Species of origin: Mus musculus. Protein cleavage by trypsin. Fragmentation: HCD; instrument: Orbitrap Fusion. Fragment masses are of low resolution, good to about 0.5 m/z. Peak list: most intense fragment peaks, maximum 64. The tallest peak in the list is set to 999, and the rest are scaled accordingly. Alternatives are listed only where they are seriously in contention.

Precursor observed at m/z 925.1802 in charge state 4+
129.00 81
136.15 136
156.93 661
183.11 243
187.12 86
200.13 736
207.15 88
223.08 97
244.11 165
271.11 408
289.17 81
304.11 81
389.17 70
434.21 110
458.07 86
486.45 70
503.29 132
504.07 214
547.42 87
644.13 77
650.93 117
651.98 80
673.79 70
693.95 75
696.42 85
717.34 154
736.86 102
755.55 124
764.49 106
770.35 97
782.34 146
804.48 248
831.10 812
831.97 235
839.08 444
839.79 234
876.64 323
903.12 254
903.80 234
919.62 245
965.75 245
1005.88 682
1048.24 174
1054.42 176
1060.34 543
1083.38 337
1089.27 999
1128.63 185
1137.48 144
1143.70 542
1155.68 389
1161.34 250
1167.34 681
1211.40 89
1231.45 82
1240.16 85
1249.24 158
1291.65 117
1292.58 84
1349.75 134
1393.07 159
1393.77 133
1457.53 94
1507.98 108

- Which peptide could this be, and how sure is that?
  AQAYSYTESDSGEPDHVTVPNSNSTQQGSLFRPK
Confidence: 99%
Alternatives: nothing close

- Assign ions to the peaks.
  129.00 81 y1-H2O
136.15 136 imm Y
156.93 661 ?
183.11 243 b2-NH3
187.12 86 ?
200.13 736 b2
207.15 88 ?
223.08 97 ?
244.11 165 y2
271.11 408 b3
289.17 81 ?
304.11 81 ?
389.17 70 ?
434.21 110 b4
458.07 86 ?
486.45 70 ?
503.29 132 b5-H2O
504.07 214 ?
547.42 87 y4
644.13 77 ?
650.93 117 ?
651.98 80 ?
673.79 70 ?
693.95 75 ?
696.42 85 ?
717.34 154 ?
736.86 102 ?
755.55 124 ?
764.49 106 ?
770.35 97 y21+++
782.34 146 y14++
804.48 248 y7
831.10 812 y15++
831.97 235 ?
839.08 444 ?
839.79 234 ?
876.64 323 ?
903.12 254 ?
903.80 234 ?
919.62 245 b17++
965.75 245 ?
1005.88 682 y28+++
1048.24 174 ?
1054.42 176 ?
1060.34 543 ?
1083.38 337 ?
1089.27 999 y30+++
1128.63 185 ?
1137.48 144 ?
1143.70 542 ?
1155.68 389 ?
1161.34 250 ?
1167.34 681 y32+++
1211.40 89 ?
1231.45 82 ?
1240.16 85 ?
1249.24 158 ?
1291.65 117 y24++
1292.58 84 ?
1349.75 134 ?
1393.07 159 y26++
1393.77 133 ?
1457.53 94 y27++
1507.98 108 y28++

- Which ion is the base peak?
  At m/z 1089.27: y30+++, corresponding to the last 30 residues (SYTESDSGEPDHVTVPNSNSTQQGSLFRPK), charge 3+.

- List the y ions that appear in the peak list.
  y2, y4, y7, y14, y15, y21, y24, y26, y27, y28, y30 and y32.

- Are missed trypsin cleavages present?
  Zero missed sites.